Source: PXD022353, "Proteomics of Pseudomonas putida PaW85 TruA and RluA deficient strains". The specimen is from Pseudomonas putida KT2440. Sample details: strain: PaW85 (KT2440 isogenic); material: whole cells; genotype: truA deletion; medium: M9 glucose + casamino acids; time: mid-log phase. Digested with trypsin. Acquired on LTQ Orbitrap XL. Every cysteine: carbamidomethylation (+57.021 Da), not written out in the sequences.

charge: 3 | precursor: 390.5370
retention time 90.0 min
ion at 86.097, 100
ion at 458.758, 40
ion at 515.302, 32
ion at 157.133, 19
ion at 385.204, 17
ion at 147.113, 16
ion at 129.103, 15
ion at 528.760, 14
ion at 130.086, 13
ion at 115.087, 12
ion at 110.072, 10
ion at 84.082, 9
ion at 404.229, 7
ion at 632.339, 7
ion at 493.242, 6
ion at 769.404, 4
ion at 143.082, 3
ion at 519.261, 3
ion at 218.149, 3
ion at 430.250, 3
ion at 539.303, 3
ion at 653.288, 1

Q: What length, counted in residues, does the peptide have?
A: 10 amino acid residues.

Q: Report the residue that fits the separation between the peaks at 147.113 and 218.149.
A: The residue mass of alanine (A) is 71.037, which matches the gap of 71.036.

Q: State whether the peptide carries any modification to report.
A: No modification to report.

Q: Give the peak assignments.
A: 147.11 y1 +K | 218.15 y2 +A | 404.23 y3 +W | 519.26 y4 +D | 632.34 y5 +L | 769.40 y6 +H | 385.20 y6^2 | 493.24 y8^2 +SE | 528.76 y9^2 +A | 129.10 y1-H2O | 130.09 y1-NH3 | 157.13 a2 | 84.08 imm(K-NH3) | 86.10 imm(L/I) | 110.07 imm(H)

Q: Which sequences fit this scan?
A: LASEHLDWAK
Conf.: 99%
Runners-up: none found

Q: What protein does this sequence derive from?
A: 6-phosphogluconolactonase (pgl, Q88P30), residues 67 to 76.